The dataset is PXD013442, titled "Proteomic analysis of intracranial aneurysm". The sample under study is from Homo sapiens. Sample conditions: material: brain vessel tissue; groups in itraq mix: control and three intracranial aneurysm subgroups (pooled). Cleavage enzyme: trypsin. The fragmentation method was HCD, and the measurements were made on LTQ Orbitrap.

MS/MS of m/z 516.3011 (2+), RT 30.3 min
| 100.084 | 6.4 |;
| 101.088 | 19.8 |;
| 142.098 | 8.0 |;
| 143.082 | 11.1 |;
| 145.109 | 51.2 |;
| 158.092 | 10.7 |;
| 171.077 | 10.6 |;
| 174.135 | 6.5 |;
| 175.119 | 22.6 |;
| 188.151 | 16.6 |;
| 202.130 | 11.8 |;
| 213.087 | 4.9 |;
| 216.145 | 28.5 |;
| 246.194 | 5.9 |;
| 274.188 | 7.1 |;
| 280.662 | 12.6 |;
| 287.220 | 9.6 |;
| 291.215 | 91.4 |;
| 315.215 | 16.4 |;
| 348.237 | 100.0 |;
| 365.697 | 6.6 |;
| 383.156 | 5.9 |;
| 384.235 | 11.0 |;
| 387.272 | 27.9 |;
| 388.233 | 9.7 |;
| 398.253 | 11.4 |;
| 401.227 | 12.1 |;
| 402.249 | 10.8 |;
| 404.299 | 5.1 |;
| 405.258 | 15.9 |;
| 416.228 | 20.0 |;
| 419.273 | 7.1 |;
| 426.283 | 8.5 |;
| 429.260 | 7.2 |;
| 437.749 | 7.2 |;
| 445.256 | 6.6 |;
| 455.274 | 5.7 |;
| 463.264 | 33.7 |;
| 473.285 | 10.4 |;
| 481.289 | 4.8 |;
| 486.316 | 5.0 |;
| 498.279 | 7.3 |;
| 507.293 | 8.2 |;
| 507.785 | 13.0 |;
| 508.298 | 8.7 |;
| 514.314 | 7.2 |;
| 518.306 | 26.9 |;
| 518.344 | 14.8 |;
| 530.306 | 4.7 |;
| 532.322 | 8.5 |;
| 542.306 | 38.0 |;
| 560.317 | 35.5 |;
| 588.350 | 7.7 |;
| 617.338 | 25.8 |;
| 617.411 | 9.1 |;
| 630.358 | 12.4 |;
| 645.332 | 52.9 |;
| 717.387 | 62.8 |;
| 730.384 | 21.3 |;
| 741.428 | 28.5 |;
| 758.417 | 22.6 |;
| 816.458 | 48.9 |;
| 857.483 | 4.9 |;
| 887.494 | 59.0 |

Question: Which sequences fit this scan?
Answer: [+144.1021]-AVSNEIVR
Est. probability: 99%

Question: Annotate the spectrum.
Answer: 717.39 [y6] | 645.33 [b5] | 145.11 [tag ion] | 816.46 [y7] | 216.15 [b1] | 387.27 [y3] | 617.34 [a5] | 758.42 [b6] | 175.12 [y1] | 188.15 [a1] | 315.22 [b2] | 507.79 [precursor-NH3++] | 630.36 [y5] | 384.24 [b3-H2O] | 402.25 [b3] | 158.09 [y1-NH3] | 287.22 [a2] | 507.29 [precursor-H2O++] | 498.28 [b4-H2O] | 274.19 [y2] | 857.48 [b7]

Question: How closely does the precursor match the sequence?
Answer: Computed m/z 516.3019, giving -1.6 ppm error.

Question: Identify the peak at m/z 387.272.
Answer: Peak at m/z 387.272, assigned y3: the last 3 residues (IVR), charge 1+.

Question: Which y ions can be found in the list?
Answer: y1, y2, y3, y5, y6 and y7.